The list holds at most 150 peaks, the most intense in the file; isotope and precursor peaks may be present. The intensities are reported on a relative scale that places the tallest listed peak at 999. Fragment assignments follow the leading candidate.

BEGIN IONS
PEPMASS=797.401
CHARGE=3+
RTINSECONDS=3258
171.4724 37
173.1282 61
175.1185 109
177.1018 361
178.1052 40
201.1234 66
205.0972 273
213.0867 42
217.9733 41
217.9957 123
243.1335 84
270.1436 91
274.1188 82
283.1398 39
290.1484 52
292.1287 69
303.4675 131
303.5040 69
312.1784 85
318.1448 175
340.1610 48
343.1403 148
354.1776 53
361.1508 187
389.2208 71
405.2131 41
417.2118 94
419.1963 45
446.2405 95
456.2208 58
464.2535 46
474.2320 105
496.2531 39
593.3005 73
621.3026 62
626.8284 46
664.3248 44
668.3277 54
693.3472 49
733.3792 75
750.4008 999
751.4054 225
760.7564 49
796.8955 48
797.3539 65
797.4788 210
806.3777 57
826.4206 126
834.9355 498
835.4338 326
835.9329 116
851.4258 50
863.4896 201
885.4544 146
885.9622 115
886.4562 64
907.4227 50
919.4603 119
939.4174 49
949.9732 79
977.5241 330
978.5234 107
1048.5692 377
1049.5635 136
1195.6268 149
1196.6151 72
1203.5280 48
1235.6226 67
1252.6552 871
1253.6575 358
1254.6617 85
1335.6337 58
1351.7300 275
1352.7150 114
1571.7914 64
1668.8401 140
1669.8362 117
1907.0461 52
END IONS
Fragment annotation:
175.1185,y1
312.1784,y2
750.4008,y6
863.4896,y7
977.5241,y8
1048.5692,y9
1195.6268,y10
1252.6552,y11
626.8284,y11++
1351.7300,y12
1571.7914,y14
1668.8401,y15
834.9355,y15++
885.4544,y16++
949.9732,y17++
205.0972,b2
292.1287,b3
733.3792,y6-NH3
1235.6226,y11-NH3
826.4206,y15-NH3++
274.1188,b3-H2O
361.1508,b4-H2O
474.2320,b5-H2O
177.1018,a2
173.1282,internal-SI-CO
201.1234,internal-SI
243.1335,internal-IE
318.1448,internal-PGY
340.1610,internal-PNQ
417.2118,internal-PGYV
446.2405,internal-FANL
621.3026,internal-PGYVGF
178.1052,a2 iso1
751.4054,y6 iso1
835.4338,y15++ iso1
835.9329,y15++ iso2
885.9622,y16++ iso1
886.4562,y16++ iso2
978.5234,y8 iso1
1049.5635,y9 iso1
1253.6575,y11 iso1
1254.6617,y11 iso2
1669.8362,y15 iso1
Rank 1: GFSSIETPGYVGFANLPNQVHR, 0.99
Elemental formula: C108H160N30O32; Explained intensity: 77%; Bonds covered: 15 of 21; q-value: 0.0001; Protein: Septin-1 (Septin1, P42207); Residues: 6-27; Species: Drosophila melanogaster; Observed mass: 2389.181 Da

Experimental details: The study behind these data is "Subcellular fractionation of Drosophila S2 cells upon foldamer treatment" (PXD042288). Organism of origin: Drosophila melanogaster. The sample: material: cultured cells; medium: Schneider's Drosophila medium; time: 48 h. Proteolysis was carried out with trypsin. Instrument: Q Exactive HF, HCD.